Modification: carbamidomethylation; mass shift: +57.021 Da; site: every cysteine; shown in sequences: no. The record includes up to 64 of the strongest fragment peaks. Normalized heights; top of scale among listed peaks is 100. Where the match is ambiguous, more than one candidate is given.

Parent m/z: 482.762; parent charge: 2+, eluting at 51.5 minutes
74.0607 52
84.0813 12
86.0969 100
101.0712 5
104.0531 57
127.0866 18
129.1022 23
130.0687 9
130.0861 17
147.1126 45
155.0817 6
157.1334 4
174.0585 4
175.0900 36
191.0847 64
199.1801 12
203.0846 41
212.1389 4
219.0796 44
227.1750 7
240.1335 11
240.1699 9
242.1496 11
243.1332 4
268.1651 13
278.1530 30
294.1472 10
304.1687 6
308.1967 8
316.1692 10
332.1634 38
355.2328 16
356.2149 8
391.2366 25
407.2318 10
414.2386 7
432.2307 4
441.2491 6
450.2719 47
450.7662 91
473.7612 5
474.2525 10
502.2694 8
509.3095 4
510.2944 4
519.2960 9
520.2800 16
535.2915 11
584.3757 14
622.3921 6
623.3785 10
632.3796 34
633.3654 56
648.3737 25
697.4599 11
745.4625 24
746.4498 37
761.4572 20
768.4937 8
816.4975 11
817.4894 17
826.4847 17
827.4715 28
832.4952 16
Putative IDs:
1. M[+15.9949]AILQ[+0.9840]IMK, probability 98%
Modified residues: oxidation on M1 and deamidation on Q5
Molecular formula: C42H77N9O12S2
Bond coverage: 7 of 7
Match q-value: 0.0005
Species: Homo sapiens
Measured neutral mass: 963.509 Da
Peak annotations: 147.1126 (y1+), 278.1530 (y2+), 391.2366 (y3+), 520.2800 (y4+), 633.3654 (y5+), 746.4498 (y6+), 817.4894 (y7+), 219.0796 (b2+), 332.1634 (b3+), 129.1022 (y1-H2O+), 130.0861 (y1-NH3+), 502.2694 (y4-H2O+), 155.0817 (b2-CH4SO+), 268.1651 (b3-CH4SO+), 510.2944 (b5-CH4SO+), 623.3785 (b6-CH4SO+), 191.0847 (a2+), 304.1687 (a3+), 450.7662 (precursor-CH4SO++), 473.7612 (precursor-H2O++), 474.2525 (precursor-NH3++), 199.1801 (int. IL-CO), 227.1750 (int. IL), 243.1332 (int. LQ[+0.9840]), 356.2149 (int. ILQ[+0.9840]), 84.0813 (imm(K-NH3)), 86.0969 (imm(L/I)), 104.0531 (imm(M))

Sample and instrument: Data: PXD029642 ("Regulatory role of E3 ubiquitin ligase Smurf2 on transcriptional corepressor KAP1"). Organism of origin: Homo sapiens. The study asks how the E3 ubiquitin ligase SMURF2 binds, ubiquitinates and regulates the transcriptional corepressor KAP1. FLAG-KAP1 was co-expressed in HEK293T cells with wild-type SMURF2, catalytically inactive SMURF2 (CG) or an empty MYC vector. FLAG-KAP1 complexes were immunoprecipitated and analysed by mass spectrometry to define the KAP1 interactome and its ubiquitination. The sample: strain: HEK293T; material: cells; genotype: FLAG-KAP1 overexpression. Proteins were digested with trypsin. How were the spectra acquired? On Q Exactive, using HCD.